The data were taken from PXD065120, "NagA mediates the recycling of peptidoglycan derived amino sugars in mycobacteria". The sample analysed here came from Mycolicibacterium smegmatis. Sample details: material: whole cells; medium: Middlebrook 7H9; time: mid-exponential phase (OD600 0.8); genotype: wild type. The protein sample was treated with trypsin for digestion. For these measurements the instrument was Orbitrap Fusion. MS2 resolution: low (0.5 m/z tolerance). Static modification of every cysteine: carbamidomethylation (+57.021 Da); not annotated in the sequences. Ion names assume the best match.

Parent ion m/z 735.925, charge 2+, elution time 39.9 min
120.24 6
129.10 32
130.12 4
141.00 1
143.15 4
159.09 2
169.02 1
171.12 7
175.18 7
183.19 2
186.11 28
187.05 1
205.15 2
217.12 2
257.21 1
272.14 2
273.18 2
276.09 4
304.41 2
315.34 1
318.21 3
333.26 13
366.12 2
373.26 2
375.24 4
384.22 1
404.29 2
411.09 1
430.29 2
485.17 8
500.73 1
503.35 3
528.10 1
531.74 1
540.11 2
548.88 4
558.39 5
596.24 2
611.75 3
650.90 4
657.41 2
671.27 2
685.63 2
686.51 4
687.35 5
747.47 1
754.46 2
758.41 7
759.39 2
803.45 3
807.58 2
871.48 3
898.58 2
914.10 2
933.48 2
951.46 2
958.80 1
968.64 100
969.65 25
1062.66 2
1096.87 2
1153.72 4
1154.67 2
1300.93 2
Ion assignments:
immonium F 120.24
a2 143.15
b2 171.12
y1 175.18
b3 318.21
y3 373.26
b4 375.24
y4 430.29
b5-H2O or y9^2 485.17
b5 503.35
y10^2 548.88
y5 558.39
y12^2 650.90
y13^2 686.51
y6 687.35
y7 758.41
y7 isotope 759.39
y8 871.48
y9-NH3 951.46
y9 968.64
y9 isotope 969.65
y11 1153.72
y11 isotope 1154.67
Best match: VAFGKPLAEQGVVR - 99%
Elemental formula: C67H111N19O18
Theoretical neutral mass: 1469.8354 Da
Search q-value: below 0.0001